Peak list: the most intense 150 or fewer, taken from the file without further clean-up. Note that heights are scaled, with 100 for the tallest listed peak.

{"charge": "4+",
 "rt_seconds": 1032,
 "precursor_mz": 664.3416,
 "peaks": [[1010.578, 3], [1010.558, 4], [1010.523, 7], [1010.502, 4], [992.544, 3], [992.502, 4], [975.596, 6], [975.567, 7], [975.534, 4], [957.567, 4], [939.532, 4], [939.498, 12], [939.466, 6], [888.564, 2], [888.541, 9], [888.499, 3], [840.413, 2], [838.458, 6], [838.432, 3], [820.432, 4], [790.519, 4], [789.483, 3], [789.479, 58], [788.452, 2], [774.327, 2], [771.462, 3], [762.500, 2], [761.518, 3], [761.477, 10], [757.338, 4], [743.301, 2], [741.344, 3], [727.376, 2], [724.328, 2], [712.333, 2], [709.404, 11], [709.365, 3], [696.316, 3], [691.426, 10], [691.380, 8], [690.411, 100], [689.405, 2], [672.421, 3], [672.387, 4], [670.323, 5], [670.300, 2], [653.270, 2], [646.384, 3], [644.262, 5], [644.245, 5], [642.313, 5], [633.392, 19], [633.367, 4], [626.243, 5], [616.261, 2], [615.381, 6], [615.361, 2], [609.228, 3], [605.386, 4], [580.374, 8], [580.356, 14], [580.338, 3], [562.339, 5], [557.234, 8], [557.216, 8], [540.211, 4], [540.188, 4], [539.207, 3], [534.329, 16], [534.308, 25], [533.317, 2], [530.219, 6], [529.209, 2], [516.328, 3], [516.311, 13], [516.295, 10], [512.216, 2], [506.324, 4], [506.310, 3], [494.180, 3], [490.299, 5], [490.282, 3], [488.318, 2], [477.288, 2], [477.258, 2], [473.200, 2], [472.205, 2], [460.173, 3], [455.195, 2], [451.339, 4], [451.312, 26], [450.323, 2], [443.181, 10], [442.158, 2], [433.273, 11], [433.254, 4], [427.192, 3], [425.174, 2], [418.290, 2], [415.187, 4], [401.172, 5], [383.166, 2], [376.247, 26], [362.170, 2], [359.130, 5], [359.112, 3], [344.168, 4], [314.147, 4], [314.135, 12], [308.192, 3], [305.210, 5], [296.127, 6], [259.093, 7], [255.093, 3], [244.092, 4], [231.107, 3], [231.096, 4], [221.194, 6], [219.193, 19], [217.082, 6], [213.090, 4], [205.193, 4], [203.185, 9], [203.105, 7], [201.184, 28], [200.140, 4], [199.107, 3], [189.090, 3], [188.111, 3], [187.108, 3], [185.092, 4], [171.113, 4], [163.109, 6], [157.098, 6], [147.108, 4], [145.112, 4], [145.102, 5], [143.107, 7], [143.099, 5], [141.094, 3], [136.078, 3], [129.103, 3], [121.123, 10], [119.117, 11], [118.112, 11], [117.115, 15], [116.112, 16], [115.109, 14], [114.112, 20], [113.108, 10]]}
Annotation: 113.108 [tag reporter], 114.112 [tag reporter], 115.109 [tag reporter], 116.112 [tag reporter], 117.115 [tag reporter], 118.112 [tag reporter], 119.117 [tag reporter], 129.103 [internal-VG-28], 157.098 [internal-VG], 171.113 [internal-PT-28], 185.092 [internal-SP], 187.108 [internal-VS], 199.107 [internal-PT], 203.105 [internal-TE-28], 217.082 [internal-TD], 231.096 [internal-TE], 244.092 [internal-EN], 259.093 [internal-EE], 296.127 [internal-PTD-18], 305.210 [whole tag], 314.135 [internal-PTD], 376.247 [b1], 433.273 [b2], 443.181 [internal-PTDE], 451.312 [y1], 472.205 [internal-DENI], 506.324 [a3], 516.311 [b3-18], 534.329 [b3], 580.356 [y2], 615.381 [b4-18], 633.392 [b4], 672.387 [b5-18], 690.411 [b5], 691.380 [y3-18], 709.404 [y3], 771.462 [b6-18], 789.479 [b6], 820.432 [y4-18], 838.458 [y4], 840.413 [y12^2+], 888.541 [b7], 939.498 [y5], 957.567 [b8-18], 975.567 [b8], 992.502 [y6-18], 1010.523 [y6]
Best candidate: [+304.2054]-AGTVGVVSPTDENIATEEEK[+304.2054]
Confidence in the match: 99%
Molecular formula: C99[13C]14H188N28[15N]2O42
Monoisotopic mass: 2653.3908 Da
Share of listed intensity explained: 55%
Bonds covered: 14 of 19
Precursor neutral mass: 2653.337 Da

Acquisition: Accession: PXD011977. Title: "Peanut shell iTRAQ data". The sample is from Arachis hypogaea. Sample conditions: run type: fraction series; material: shell; extract: high-pH reversed-phase peptide fraction; itraq channels: mixed treatment conditions. Proteolytic enzyme: trypsin. Instrument = TripleTOF 5600.